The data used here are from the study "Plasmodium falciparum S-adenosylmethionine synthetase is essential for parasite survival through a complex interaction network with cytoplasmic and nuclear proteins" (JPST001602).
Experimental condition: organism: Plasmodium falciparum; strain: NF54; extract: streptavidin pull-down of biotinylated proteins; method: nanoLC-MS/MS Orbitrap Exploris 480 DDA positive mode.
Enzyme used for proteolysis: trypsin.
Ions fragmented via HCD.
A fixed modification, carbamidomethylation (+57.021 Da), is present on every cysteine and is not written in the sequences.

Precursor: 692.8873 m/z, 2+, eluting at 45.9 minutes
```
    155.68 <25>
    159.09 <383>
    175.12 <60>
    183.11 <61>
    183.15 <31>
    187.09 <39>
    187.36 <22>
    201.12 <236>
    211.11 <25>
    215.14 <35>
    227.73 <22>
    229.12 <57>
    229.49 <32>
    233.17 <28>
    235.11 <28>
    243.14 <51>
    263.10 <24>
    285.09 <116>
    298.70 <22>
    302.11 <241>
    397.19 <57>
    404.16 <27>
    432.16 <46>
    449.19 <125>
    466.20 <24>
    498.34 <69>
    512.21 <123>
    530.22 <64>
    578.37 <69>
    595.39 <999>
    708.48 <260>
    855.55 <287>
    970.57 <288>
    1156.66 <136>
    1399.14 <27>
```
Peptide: EVWDFLPPIIR
ID confidence: 0.99
Formula: C68H101N15O16
Calculated monoisotopic mass: 1383.7551 Da
Mass error: +3.6 ppm
Backbone bonds with an ion: 7 of 10
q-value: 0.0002
Measured neutral mass: 1383.760 Da
Ion assignments:
```
    155.68 <25> "?"
    159.09 <383> "immonium W"
    175.12 <60> "y1"
    183.11 <61> "?"
    183.15 <31> "?"
    187.09 <39> "?"
    187.36 <22> "?"
    201.12 <236> "a2"
    211.11 <25> "b2-H2O"
    215.14 <35> "?"
    227.73 <22> "?"
    229.12 <57> "b2"
    229.49 <32> "?"
    233.17 <28> "?"
    235.11 <28> "int(DF-CO)"
    243.14 <51> "?"
    263.10 <24> "int(DF)"
    285.09 <116> "?"
    298.70 <22> "?"
    302.11 <241> "int(WD)"
    397.19 <57> "b3-H2O"
    404.16 <27> "?"
    432.16 <46> "?"
    449.19 <125> "int(WDF)"
    466.20 <24> "?"
    498.34 <69> "y4"
    512.21 <123> "b4-H2O"
    530.22 <64> "b4"
    578.37 <69> "y5-NH3"
    595.39 <999> "y5"
    708.48 <260> "y6"
    855.55 <287> "y7"
    970.57 <288> "y8"
    1156.66 <136> "y9"
    1399.14 <27> "?"
```